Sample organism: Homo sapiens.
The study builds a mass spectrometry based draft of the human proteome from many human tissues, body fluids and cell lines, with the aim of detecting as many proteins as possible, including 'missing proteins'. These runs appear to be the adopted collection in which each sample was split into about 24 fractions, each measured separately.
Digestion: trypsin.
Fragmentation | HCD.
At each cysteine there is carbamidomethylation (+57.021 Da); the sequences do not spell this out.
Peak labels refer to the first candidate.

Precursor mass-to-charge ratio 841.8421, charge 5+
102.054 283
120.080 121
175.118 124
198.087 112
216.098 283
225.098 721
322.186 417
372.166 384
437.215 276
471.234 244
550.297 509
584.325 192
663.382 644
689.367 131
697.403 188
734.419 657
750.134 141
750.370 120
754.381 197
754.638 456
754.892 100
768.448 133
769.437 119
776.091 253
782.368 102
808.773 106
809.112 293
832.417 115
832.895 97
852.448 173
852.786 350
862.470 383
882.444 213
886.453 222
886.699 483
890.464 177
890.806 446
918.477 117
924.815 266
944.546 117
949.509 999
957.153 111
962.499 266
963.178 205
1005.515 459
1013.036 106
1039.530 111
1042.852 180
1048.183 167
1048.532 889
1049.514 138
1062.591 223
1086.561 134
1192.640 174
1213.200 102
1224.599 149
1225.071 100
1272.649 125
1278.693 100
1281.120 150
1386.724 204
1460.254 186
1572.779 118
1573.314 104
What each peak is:
102.054: E immonium
120.080: F immonium
175.118: y1
198.087: int(NT-H2O)
216.098: int(NT)
225.098: b2
322.186: y2
372.166: b3
437.215: y3
471.234: b4
550.297: y4
663.382: y5
697.403: b6
734.419: y6
808.773: b22 3+
809.112: b22 3+ iso1
852.448: b23 3+
852.786: b23 3+ iso1
862.470: y7
890.464: b24 3+
890.806: b24 3+ iso1
949.509: y8
1062.591: y9
Top candidate: SHFVLIAGEPLREPVIQHGPFVMNTNEEISQAILDFR at M+1 - 85%
Chemical formula: C190H295N51O55S; From protein: Pirin (PIR, O00625); Position in protein: 236-272; Taxon: Homo sapiens; Observed mass: 4204.174 Da (M+1 peak); Residues the ladder does not order: S1-H2, A7-V22, T25-E28